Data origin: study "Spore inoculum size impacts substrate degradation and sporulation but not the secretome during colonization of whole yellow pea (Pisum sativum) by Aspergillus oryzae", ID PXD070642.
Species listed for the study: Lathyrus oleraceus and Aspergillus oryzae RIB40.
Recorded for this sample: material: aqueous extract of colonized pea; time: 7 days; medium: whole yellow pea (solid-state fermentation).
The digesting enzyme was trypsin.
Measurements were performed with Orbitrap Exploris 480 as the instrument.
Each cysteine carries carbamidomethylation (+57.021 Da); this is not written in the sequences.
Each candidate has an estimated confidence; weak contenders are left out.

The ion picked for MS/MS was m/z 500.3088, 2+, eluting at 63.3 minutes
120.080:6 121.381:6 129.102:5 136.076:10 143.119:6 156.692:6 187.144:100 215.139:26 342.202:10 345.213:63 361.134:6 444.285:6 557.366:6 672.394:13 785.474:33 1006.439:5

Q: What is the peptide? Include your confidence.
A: TLLDLVPTK
ID confidence: high, 99%

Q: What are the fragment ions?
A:
ion	m/z
y1-H2O	129.102
a2	187.144
b2	215.139
internal LLD	342.202
y3	345.213
y4	444.285
y5	557.366
y6	672.394
y7	785.474

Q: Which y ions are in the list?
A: y3, y4, y5, y6 and y7.